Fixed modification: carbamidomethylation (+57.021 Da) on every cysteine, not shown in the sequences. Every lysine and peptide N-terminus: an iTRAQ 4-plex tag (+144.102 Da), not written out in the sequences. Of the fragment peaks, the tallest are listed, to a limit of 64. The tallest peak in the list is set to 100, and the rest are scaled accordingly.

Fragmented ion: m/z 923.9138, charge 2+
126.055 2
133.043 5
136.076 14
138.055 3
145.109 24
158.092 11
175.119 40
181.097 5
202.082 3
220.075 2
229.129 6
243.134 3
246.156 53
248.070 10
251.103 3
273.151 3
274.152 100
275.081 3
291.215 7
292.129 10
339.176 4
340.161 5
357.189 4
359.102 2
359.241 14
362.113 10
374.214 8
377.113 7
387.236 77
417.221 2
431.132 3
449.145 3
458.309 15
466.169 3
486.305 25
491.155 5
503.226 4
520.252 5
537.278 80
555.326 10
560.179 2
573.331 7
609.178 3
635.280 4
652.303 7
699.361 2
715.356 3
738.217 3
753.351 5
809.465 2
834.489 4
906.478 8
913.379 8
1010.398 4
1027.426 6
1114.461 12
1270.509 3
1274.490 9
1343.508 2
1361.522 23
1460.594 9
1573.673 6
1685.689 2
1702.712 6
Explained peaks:
m/z 175.119: y1 +R
m/z 246.156: y2 +A
m/z 374.214: y3 +Q
m/z 537.278: y4 +Y
m/z 652.303: y5 +D
m/z 753.351: y6 +T
m/z 913.379: y7 +C
m/z 1027.426: y8 +N
m/z 1114.461: y9 +S
m/z 1274.490: y10 +C
m/z 1361.522: y11 +S
m/z 1460.594: y12 +V
m/z 1573.673: y13 +L
m/z 274.152: b1 +E
m/z 387.236: b2 +L
m/z 486.305: b3 +V
m/z 573.331: b4 +S
m/z 158.092: y1-17
m/z 229.129: y2-17
m/z 357.189: y3-17
m/z 520.252: y4-17
m/z 635.280: y5-17
m/z 1010.398: y8-17
m/z 1343.508: y11-18
m/z 555.326: b4-18
m/z 715.356: b5-18
m/z 359.241: a2
m/z 458.309: a3
m/z 202.082: internal SN
m/z 220.075: internal SC-28
m/z 248.070: internal SC
m/z 275.081: internal NC
m/z 292.129: internal YQ
m/z 359.102: internal CTD-18
m/z 362.113: internal CSN
m/z 377.113: internal CTD
m/z 449.145: internal SCSN
m/z 491.155: internal NCTD
m/z 133.043: immonium C(cam)
m/z 136.076: immonium Y
m/z 145.109: whole tag
Shortlist: {"ELVSCSNCTDYQAR": "almost certain, 99%"}
Molecular formula: C71[13C]3H119N22[15N]O28S2; Share of listed intensity explained: 89%; Bond coverage: 13 of 13; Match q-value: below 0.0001; Protein's organism: Mus musculus; Precursor neutral mass: 1845.813 Da; Residues the ladder does not order: none

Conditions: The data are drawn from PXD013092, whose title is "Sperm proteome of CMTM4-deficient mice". The sample is from Mus musculus. The sample: material: sperm; itraq mix: Cmtm4 knockout and wild type. Protease used: trypsin. Analysis was carried out on Q Exactive.